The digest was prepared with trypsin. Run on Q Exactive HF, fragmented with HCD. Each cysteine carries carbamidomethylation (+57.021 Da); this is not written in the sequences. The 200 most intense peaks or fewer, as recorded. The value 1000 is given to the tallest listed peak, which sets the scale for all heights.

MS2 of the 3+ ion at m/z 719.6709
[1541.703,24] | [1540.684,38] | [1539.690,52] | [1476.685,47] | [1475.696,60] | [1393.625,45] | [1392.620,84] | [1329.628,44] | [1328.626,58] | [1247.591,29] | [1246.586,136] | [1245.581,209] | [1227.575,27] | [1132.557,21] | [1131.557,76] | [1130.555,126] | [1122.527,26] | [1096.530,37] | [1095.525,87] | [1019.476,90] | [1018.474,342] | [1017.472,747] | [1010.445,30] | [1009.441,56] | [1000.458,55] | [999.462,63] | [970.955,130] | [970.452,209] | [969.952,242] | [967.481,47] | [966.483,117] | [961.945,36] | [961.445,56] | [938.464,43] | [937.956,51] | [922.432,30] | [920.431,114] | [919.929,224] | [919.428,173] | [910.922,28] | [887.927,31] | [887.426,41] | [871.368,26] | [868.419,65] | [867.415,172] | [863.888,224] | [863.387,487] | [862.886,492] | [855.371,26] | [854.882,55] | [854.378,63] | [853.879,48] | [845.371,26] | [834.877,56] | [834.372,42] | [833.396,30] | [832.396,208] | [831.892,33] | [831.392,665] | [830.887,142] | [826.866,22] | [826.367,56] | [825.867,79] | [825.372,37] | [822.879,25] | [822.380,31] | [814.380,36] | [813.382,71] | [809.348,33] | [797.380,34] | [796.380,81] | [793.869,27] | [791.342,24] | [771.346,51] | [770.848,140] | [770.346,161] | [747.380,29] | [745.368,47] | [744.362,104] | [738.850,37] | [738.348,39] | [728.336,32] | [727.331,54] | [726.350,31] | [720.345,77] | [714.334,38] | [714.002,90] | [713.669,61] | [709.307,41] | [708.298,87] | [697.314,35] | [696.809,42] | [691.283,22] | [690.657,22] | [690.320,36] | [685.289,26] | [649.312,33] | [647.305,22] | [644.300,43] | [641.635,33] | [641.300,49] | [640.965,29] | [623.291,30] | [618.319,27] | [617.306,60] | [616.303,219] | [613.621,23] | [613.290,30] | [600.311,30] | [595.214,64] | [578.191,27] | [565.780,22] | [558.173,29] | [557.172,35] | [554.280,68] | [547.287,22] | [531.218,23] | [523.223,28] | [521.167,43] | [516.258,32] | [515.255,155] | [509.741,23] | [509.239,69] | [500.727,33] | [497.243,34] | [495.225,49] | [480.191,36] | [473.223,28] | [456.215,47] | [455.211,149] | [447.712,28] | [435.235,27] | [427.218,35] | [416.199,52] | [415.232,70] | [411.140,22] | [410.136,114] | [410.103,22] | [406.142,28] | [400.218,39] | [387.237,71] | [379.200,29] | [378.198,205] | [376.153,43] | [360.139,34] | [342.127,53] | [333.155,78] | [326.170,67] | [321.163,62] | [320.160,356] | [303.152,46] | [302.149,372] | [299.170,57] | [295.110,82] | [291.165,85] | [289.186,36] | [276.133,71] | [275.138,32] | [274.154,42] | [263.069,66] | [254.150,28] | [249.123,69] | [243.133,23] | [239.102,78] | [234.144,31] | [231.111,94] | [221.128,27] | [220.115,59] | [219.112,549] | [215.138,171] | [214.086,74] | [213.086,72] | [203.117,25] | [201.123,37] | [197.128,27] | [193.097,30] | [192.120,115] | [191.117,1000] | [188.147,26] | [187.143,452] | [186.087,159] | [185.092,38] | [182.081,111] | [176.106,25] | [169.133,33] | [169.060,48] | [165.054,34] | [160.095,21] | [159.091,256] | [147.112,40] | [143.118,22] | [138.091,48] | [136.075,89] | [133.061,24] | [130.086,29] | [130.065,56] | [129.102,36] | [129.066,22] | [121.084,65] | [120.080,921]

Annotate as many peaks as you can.
y1 147.112 | y2 234.144 | y3 291.165 | y4 378.198 | y5 515.255 | y6 616.303 | y7 744.362 | y8 831.392 | y8^2 416.199 | y9 1017.472 | y9^2 509.239 | y10 1130.555 | y10^2 565.780 | y11 1245.581 | y11^2 623.291 | y12 1392.620 | y12^2 696.809 | y13 1539.690 | y13^2 770.346 | y14^2 834.372 | y15^2 862.886 | y16^2 919.428 | y16^3 613.290 | y17^2 969.952 | b2 219.112 | b3 320.160 | b6 618.319 | y1-18 129.102 | y1-17 130.086 | y5-18 497.243 | y7-18 726.350 | y7-17 727.331 | y8-18 813.382 | y9-18 999.462 | y9-17^2 500.727 | y11-18 1227.575 | y12-64 1328.626 | y13-64 1475.696 | y13-64^2 738.348 | y14-18^2 825.372 | y14-17^2 825.867 | y15-64^2 830.887 | y15-18^2 853.879 | y15-17^2 854.378 | y16-64^2 887.426 | y16-17^2 910.922 | y17-64^2 937.956 | y17-17^2 961.445 | b3-18 302.149 | b4-18 415.232 | b6-18 600.311 | b7-18 747.380 | b9-18 1009.441 | b10-18 1122.527 | a2 191.117 | precursor-18^3 713.669 | precursor-17^3 714.002 | internal-GQ 186.087 | internal-TL-28 187.143 | internal-TL-18 197.128 | internal-TL 215.138 | internal-FT-28 221.128 | internal-FT-18 231.111 | internal-FT 249.123 | internal-M(+15.99)D 263.069 | internal-QF 276.133 | internal-FM(+15.99) 295.110 | internal-LGQ 299.170 | internal-GQF 333.155 | internal-M(+15.99)DI 376.153 | internal-TLGQ 400.218 | internal-FM(+15.99)D 410.136 | internal-GQFM(+15.99) 480.191 | internal-FM(+15.99)DI 523.223 | imm F 120.080 | imm W 159.091 | imm F 13C 121.084 | imm W 13C 160.095 | internal-TL-28 13C 188.147 | a2 13C 192.120 | b2 13C 220.115 | b3-18 13C 303.152 | b3 13C 321.163 | y4 13C 379.200 | internal-FM(+15.99)D 13C 411.140 | y9^2 13C 509.741 | y5 13C 516.258 | y16^3 13C 613.621 | y6 13C 617.306 | y12^2 13C 697.314 | precursor-17^3 13C 714.334 | y7-17 13C 728.336 | y13-64^2 13C 738.850 | y7 13C 745.368 | y13^2 13C 770.848 | y13^2 13C2 771.346 | y8-18 13C 814.380 | y14-17^2 13C 826.367 | y14-17^2 13C2 826.866 | y8 13C 832.396 | y8 13C2 833.396 | y14^2 13C 834.877 | y15-17^2 13C 854.882 | y15^2 13C 863.387 | y15^2 13C2 863.888 | y16-64^2 13C 887.927 | y16^2 13C 919.929 | y16^2 13C2 920.431 | y17-64^2 13C 938.464 | y17-17^2 13C 961.945 | y17^2 13C 970.452 | y17^2 13C2 970.955 | y9-18 13C 1000.458 | b9-18 13C 1010.445 | y9 13C 1018.474 | y9 13C2 1019.476 | y10 13C 1131.557 | y10 13C2 1132.557 | y11 13C 1246.586 | y11 13C2 1247.591 | y12-64 13C 1329.628 | y12 13C 1393.625 | y13 13C 1540.684

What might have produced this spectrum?
1) AFTLGQFM(+15.99)DIWSQTHSGSK, 99%